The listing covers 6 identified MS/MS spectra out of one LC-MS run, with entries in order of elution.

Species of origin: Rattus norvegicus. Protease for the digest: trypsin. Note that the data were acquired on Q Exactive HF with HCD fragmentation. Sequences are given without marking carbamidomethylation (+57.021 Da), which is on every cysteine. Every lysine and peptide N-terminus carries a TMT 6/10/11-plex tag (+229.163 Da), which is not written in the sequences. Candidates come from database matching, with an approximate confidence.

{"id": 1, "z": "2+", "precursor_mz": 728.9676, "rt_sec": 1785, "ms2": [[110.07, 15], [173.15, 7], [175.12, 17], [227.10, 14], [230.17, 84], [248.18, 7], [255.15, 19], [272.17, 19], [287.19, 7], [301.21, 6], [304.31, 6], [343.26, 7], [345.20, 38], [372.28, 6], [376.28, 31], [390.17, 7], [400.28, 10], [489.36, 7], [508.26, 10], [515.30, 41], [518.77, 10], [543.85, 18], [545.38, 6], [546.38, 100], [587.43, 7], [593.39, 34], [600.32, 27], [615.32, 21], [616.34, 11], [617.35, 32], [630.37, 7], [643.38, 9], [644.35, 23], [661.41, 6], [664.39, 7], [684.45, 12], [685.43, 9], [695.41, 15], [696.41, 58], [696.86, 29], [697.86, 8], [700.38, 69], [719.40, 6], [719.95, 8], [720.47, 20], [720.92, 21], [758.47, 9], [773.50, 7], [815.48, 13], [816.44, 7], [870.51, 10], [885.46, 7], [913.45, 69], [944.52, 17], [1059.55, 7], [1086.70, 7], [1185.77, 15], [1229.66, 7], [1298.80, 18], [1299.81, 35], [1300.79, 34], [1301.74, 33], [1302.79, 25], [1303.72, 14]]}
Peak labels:
cleaved tag	230.17
b7^2	593.39
y2-NH3	255.15
y2	272.17
b6^2	543.85
y1	175.12
b7	1185.77
y6	684.45
y8	870.51
p-H2O^2	719.95
b1	587.43
b3	773.50
b6	1086.70
Call: KGELSIVPR
ID confidence: fairly high
Close rivals: nothing close
Calculated mass: 1455.9179 Da | Error: +1.9 ppm
Looks chimeric with: GIDEGPDGLK (2+, m/z 729.92): y1 376.28, b2 400.28, y2 489.36, b3 515.30, y3 546.38, b4 644.35, y4 661.41, b7 913.45, y7 944.52, y8 1059.55

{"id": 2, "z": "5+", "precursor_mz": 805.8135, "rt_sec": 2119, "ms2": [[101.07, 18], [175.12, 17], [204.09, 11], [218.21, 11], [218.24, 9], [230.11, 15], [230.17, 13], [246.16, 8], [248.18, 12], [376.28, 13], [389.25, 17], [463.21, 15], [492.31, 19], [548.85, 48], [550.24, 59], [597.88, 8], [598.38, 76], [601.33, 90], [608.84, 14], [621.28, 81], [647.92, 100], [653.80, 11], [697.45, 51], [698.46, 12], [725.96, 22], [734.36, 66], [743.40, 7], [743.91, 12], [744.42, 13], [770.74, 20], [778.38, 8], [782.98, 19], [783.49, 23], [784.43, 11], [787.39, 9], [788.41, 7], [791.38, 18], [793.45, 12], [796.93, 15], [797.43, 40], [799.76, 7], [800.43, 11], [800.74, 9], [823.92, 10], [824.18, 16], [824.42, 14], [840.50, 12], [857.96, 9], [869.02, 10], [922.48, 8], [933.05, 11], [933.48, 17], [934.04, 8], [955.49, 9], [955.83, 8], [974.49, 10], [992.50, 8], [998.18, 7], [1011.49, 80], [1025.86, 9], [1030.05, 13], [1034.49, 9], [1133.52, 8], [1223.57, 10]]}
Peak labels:
b8^2	647.92
y5	621.28
b7^2	598.38
y6	734.36
y4	550.24
b9^2	697.45
b6^2	548.85
b11^2 iso1	783.49
b10^2	725.96
b11^2	782.98
b5^2	492.31
immonium Q	101.07
y1	175.12
internal-TQ	230.11
y3	463.21
cleaved tag	230.17
y7-H2O	787.39
Call: KNNPAIVVVGNNGQINYDHQNDGATQALASCQR
ID confidence: fairly high
Close rivals: nothing close
Calculated mass: 4024.0339 Da | Error: -0.7 ppm

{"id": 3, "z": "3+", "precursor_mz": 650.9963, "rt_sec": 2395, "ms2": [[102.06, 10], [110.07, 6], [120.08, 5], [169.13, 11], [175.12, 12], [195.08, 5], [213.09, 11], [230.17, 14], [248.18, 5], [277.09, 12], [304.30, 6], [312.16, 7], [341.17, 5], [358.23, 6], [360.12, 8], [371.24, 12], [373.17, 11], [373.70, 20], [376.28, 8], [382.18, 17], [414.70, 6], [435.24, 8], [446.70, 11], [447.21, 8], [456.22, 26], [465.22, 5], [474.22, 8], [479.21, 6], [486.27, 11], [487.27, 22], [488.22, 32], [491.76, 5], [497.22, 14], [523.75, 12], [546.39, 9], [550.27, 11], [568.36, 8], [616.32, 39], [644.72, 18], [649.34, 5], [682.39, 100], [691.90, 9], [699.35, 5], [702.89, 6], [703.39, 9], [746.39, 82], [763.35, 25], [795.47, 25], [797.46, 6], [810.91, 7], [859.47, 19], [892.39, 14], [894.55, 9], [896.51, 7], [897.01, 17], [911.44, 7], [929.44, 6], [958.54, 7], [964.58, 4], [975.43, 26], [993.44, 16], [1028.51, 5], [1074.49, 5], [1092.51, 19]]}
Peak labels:
y6-CH4SO	682.39
y6	746.39
b4	616.32
b7-H2O	975.43
b5	763.35
y7-CH4SO	795.47
b3	487.27
y6^2	373.70
b8	1092.51
y7	859.47
b7	993.44
cleaved tag	230.17
b6	892.39
y1	175.12
y3-CH4SO	371.24
y4-CH4SO	486.27
y4	550.27
immonium E	102.06
y8-CH4SO	894.55
y3	435.24
internal-PVD	312.16
y8	958.54
b2	358.23
b7-CH4SO	929.44
b8-CH4SO	1028.51
b8-H2O	1074.49
b5-CH4SO	699.35
y5	649.34
Call: GAEEM[Oxidation]ETVIPVDIM[Oxidation]R
ID confidence: high
Close rivals: nothing close
Calculated mass: 1949.9641 Da | Error: +1.5 ppm

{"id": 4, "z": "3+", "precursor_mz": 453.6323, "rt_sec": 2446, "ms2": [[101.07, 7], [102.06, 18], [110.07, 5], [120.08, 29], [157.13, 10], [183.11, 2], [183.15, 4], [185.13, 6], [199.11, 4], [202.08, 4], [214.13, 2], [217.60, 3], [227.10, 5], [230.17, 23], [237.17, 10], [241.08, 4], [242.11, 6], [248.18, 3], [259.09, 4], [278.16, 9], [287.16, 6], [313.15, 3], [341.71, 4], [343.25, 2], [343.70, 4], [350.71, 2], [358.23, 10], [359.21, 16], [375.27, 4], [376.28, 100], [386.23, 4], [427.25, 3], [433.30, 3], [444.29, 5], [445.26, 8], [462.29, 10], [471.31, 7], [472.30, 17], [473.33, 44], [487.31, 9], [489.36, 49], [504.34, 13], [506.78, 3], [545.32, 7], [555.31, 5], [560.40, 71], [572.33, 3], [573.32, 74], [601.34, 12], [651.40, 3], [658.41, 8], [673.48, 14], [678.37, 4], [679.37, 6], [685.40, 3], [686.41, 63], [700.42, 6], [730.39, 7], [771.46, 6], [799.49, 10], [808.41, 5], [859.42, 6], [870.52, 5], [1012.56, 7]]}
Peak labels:
y1	376.28
b3	573.32
y3	560.40
b4	686.41
y2	489.36
cleaved tag	230.17
y4	673.48
internal-LA-CO	157.13
b1	358.23
b5	799.49
a4	658.41
b2	445.26
a3	545.32
immonium Q	101.07
internal-LA	185.13
b3-H2O	555.31
b6	870.52
b2-H2O	427.25
Call: QSQLLALK
ID confidence: high
Close rivals: nothing close
Calculated mass: 1357.8699 Da | Error: +3.8 ppm

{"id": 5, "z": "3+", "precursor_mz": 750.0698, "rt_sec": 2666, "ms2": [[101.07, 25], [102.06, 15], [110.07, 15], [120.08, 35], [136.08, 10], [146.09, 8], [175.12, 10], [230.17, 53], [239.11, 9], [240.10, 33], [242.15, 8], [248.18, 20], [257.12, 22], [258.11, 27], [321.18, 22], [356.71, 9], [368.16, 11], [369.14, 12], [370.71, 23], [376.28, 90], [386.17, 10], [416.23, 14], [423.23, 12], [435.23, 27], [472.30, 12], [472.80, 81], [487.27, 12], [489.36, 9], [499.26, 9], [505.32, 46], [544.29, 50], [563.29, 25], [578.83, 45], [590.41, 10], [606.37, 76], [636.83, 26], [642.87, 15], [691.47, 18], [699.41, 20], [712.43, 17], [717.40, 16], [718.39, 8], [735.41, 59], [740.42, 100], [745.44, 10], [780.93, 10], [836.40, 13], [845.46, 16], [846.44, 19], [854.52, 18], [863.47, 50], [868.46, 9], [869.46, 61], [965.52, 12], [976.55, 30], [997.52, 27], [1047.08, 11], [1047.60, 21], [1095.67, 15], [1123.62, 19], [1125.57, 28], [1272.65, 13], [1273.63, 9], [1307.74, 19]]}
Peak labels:
b6	740.42
y1	376.28
y3	606.37
b7	869.46
y4	735.41
cleaved tag	230.17
y5	863.47
b4	544.29
y2	505.32
immonium F	120.08
internal-EQ-H2O	240.10
y6	976.55
b9	1125.57
b8	997.52
internal-EQ	258.11
immonium Q	101.07
internal-QQ	257.12
y5-NH3	846.44
y7	1123.62
y5-H2O	845.46
y4-H2O	717.40
immonium E	102.06
b2	416.23
b10	1272.65
y5-H2O^2	423.23
b3	487.27
internal-EQQ-H2O	368.16
internal-EQQ	386.17
internal-LQ	242.15
Call: ADAGPVEQQFLQETEK
ID confidence: high
Close rivals: nothing close
Calculated mass: 2247.1789 Da | Error: +3.9 ppm

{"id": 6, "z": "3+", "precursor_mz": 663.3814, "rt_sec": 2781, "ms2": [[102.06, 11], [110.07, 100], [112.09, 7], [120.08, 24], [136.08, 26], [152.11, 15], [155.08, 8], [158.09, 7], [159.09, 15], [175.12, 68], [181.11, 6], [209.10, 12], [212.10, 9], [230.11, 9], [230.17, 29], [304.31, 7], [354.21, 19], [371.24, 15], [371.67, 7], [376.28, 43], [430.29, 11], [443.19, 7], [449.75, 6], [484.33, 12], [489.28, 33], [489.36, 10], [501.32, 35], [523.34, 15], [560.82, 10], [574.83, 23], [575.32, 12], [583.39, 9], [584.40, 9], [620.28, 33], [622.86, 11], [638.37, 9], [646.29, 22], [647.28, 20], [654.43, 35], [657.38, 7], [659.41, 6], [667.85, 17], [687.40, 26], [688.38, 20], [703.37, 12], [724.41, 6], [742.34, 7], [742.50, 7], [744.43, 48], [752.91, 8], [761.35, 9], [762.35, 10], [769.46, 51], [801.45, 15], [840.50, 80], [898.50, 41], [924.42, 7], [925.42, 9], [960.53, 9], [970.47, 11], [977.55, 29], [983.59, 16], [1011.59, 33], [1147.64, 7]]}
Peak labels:
immonium H	110.07
y8	840.50
y1	175.12
y7	769.46
b5	744.43
b7	898.50
y6	654.43
b3	501.32
b8	1011.59
y9^2	489.28
cleaved tag	230.17
y9	977.55
b4	687.40
b9^2	574.83
y3-NH3	354.21
b11^2	667.85
a8	983.59
immonium W	159.09
y3	371.24
internal-HA	209.10
b12^2	703.37
y4	484.33
b2	430.29
y12^2	622.86
internal-GPG	212.10
y9-NH3	960.53
y5	583.39
b13^2	752.91
internal-GP	155.08
p-H2O^3	657.38
immonium R-NH3	112.09
y1-NH3	158.09
a4	659.41
internal-HA-CO	181.11
Call: SLAWGPGLHADAVLPVR
ID confidence: high
Close rivals: nothing close
Calculated mass: 1987.1206 Da | Error: +0.9 ppm